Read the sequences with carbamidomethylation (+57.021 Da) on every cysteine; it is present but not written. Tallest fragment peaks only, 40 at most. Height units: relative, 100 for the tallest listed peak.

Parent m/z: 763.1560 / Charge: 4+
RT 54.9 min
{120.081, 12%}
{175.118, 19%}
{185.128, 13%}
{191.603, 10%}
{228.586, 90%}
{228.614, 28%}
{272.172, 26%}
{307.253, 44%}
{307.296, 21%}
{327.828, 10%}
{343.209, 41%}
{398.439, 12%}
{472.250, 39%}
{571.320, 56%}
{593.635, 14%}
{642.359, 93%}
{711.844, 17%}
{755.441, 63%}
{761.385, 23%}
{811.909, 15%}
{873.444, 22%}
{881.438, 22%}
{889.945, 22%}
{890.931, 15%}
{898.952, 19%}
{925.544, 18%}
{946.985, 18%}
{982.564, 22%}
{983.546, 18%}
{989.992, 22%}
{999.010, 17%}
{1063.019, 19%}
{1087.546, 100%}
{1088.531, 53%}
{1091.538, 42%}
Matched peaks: 175.118 y1, 272.172 y2, 343.209 y3, 472.250 y4, 571.320 y5, 642.359 y6, 755.441 y7, 925.544 y9, 982.564 y10, 873.444 b7, 1087.546 b9, 711.844 b12++, 761.385 b13++, 811.909 b14++, 898.952 b16++, 999.010 b18++, 1063.019 b20++, 1091.538 b21++, 889.945 b16-H2O++, 946.985 b17-NH3++, 989.992 b18-H2O++, 185.128 int(LA)
Top candidate: RYVLPEDVDPHTVTSSLSAGGLLAVEAPR
Chance of being right: 99%
Calculated mass: 3048.5880 Da; Error: +2.3 ppm; Cleavages seen: 17 of 28; Observed mass: 3048.595 Da

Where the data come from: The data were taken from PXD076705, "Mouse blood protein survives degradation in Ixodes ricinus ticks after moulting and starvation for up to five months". Derived from Ixodes ricinus. Sample details: material: whole tick protein extract (pooled ticks). Enzyme used for proteolysis: trypsin. Measured on Q Exactive HF (HCD).